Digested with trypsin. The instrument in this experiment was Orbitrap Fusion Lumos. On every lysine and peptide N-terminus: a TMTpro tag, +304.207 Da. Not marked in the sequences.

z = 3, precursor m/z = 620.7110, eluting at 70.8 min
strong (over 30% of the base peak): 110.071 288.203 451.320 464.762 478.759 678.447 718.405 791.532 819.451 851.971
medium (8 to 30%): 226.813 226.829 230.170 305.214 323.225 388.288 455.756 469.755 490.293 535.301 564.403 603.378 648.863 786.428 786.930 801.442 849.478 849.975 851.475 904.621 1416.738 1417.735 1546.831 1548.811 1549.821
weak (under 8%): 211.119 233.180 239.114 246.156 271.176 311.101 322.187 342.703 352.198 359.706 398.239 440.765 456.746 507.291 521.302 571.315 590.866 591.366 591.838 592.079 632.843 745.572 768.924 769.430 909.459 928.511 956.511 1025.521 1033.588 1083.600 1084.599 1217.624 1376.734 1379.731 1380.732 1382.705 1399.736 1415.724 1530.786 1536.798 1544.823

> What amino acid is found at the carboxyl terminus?
That is lysine (K).

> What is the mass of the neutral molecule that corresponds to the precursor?
Subtract 1.00728 from the m/z and multiply the result by 3: 1859.111 Da.

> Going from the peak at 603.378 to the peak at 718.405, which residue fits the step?
The observed gap, 115.027, agrees with the residue mass of aspartate (D), 115.027.

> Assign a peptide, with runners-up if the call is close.
NALDTHLLNIK, probability 99%

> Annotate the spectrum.
* 110.071 = H immonium
* 211.119 = int. TH-CO
* 239.114 = int. TH
* 305.214 = tag ion
* 352.198 = int. THL
* 451.320 = y1
* 469.755 = b6-H2O^2+
* 478.759 = b6^2+
* 490.293 = b2
* 535.301 = b7^2+
* 564.403 = y2
* 591.838 = b8^2+
* 603.378 = b3
* 648.863 = b9^2+
* 678.447 = y3
* 718.405 = b4
* 791.532 = y4
* 801.442 = b5-H2O
* 819.451 = b5
* 904.621 = y5
* 928.511 = a6
* 956.511 = b6

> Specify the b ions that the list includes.
b2, b3, b4, b5, b6, b7, b8 and b9.

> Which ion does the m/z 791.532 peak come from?
m/z: 791.532 | Ion: y4 | Description: the last 4 residues (LNIK), charge 1+

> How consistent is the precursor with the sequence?
Theoretical m/z = 620.7115, thus error = -0.8 ppm.

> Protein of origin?
Two-component system response regulator (Bd3490, Q6MHQ0), residues 188 to 198.